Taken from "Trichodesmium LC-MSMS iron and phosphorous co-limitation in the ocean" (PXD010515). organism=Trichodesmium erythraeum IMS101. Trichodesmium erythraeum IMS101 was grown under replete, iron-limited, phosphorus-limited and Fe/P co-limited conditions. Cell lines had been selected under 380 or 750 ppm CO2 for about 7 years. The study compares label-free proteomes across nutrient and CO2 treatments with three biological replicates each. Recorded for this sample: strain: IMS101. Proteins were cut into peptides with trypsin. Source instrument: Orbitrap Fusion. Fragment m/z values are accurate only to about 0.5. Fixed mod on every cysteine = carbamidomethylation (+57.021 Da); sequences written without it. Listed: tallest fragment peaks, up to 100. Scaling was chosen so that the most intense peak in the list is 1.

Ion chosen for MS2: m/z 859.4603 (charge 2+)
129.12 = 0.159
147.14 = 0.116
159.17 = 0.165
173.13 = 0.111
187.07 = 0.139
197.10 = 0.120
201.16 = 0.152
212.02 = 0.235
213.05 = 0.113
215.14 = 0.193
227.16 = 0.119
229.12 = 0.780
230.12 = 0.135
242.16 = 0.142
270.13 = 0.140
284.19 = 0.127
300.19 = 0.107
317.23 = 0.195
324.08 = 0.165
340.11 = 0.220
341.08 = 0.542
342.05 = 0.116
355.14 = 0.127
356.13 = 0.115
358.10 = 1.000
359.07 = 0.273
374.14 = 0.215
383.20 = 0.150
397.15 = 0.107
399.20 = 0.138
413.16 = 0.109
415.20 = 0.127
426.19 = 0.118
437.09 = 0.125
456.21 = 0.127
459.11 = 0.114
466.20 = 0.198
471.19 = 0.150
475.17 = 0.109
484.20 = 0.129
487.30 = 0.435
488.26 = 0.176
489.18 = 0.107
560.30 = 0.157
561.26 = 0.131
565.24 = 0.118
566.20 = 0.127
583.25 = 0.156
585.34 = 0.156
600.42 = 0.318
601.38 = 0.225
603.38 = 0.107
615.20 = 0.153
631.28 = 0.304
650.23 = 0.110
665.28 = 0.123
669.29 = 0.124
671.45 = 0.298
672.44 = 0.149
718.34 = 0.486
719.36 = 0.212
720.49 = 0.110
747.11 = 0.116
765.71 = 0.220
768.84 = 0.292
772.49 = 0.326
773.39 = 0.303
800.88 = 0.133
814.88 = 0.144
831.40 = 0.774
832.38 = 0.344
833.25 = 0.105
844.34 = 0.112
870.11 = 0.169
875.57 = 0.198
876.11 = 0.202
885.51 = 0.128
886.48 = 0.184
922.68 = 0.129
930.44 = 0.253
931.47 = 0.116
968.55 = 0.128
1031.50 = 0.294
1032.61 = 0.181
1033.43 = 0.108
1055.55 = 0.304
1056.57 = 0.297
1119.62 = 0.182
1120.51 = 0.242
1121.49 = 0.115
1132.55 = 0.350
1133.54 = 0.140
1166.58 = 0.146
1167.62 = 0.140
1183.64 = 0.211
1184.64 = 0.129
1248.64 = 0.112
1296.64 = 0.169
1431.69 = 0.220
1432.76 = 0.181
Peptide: NNEIQSM[Oxidation]ITALGLGIK [99%]
PTMs: oxidation on M7 | Chemical formula: C73H128N20O25S | Precursor error: -1.1 ppm | Order not fixed by the main ion series: G12-L13, G14-I15
Fragment assignments:
y1	147.14
y3	317.23
y5	487.30
y6	600.42
y7	671.45
y8	772.49
y9	885.51
y10	1032.61
y11	1119.62
y11++	560.30
b2	229.12
b3	358.10
b4	471.19
y1-H2O	129.12
y2-H2O	242.16
y3-NH3	300.19
b2-NH3	212.02
b3-H2O	340.11
b3-NH3	341.08
b6-NH3	669.29
a2	201.16
b3 iso1	359.07
y5 iso1	488.26
y7 iso1	672.44
y10 iso1	1033.43